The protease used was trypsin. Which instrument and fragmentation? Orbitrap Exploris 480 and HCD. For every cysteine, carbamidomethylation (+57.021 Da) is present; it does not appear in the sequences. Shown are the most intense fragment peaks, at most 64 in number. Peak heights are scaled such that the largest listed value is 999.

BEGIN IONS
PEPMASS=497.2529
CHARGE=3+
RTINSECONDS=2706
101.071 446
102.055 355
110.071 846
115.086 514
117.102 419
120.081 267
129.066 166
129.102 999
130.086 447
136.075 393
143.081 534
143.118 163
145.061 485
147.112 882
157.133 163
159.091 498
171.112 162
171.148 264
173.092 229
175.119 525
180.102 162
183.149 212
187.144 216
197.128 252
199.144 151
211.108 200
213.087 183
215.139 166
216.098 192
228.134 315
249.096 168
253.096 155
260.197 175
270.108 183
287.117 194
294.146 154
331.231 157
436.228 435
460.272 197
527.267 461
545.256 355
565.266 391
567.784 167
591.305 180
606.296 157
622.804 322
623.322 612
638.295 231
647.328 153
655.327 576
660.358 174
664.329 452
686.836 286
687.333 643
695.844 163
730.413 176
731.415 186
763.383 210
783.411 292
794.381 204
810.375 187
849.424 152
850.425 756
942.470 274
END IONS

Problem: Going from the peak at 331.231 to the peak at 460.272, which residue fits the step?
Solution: The gap equals 129.041 and corresponds to glutamate (E), which has a residue mass of 129.043.

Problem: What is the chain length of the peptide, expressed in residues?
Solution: 12 amino acid residues.

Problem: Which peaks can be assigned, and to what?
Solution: 147.112 [y1] | 260.197 [y2] | 331.231 [y3] | 460.272 [y4] | 567.784 [y9²⁺] | 695.844 [y11²⁺] | 228.134 [b2] | 129.102 [y1-H2O] | 130.086 [y1-NH3] | 622.804 [y10-H2O²⁺] | 686.836 [y11-H2O²⁺] | 687.333 [y11-NH3²⁺] | 211.108 [b2-NH3] | 101.071 [Q immonium] | 102.055 [E immonium] | 110.071 [H immonium] | 136.075 [Y immonium]

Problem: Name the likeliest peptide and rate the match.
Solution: VQQHQM(+15.99)VYEALK
Match confidence: very high
Lower-ranked matches: none
Probably mixed in: SGAWM(+15.99)SSLQSQHR, 3+, precursor 497.56. Ions: 145.061 [b2] | 175.119 [y1] | 216.098 [b3] | 527.267 [y4] | 655.327 [y5] | 942.470 [y8]